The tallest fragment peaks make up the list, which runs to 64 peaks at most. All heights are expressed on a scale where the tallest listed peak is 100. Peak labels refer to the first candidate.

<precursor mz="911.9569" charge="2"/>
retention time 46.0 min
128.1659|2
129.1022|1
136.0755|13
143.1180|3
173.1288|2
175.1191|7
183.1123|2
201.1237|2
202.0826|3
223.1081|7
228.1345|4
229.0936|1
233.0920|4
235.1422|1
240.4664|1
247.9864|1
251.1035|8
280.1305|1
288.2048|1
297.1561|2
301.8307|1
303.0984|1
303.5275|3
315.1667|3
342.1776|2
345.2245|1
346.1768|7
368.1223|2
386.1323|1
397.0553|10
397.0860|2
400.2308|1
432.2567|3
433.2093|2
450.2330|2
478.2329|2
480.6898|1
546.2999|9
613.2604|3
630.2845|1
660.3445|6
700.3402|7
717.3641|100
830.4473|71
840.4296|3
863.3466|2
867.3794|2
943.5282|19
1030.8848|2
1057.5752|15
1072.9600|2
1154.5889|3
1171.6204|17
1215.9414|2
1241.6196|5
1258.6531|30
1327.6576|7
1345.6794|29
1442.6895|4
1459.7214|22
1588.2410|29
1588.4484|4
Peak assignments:
imm Y 136.0755
int. SL-CO 173.1288
y1 175.1191
int. SL-H2O 183.1123
int. SL 201.1237
int. NS 202.0826
a2 223.1081
int. LN 228.1345
int. NN 229.0936
b2-H2O 233.0920
b2 251.1035
y2 288.2048
int. SLN-H2O 297.1561
int. SLN 315.1667
int. NNL 342.1776
y3 345.2245
b3-H2O 346.1768
y4 432.2567
a4 450.2330
b4 478.2329
y5 546.2999
y6 660.3445
y7-NH3 700.3402
y7 717.3641
y8 830.4473
b8-NH3 863.3466
y9 943.5282
y10 1057.5752
y11-NH3 1154.5889
y11 1171.6204
y12-NH3 1241.6196
y12 1258.6531
y13-H2O 1327.6576
y13 1345.6794
y14-NH3 1442.6895
y14 1459.7214
Rank 1: YSLNSSNNLIGNNSGIR [99%]
Molecular formula: C75H123N25O28; Monoisotopic mass: 1821.8969 Da; Mass error: +1.3 ppm; Cleavages seen: 15 of 16; Protein match: VHS-domain-containing protein (A0A5K4FER3); Location: 398-414; Organism: Schistosoma mansoni; Order not shown by the fragments: Y1-S2

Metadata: Species: Schistosoma mansoni. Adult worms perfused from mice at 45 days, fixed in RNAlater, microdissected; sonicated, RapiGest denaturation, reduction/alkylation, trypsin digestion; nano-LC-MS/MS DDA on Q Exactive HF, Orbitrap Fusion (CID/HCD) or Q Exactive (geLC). Experimental condition: material: esophageal fragment; time: adult, 45 days after mouse infection. The protein sample was treated with trypsin for digestion.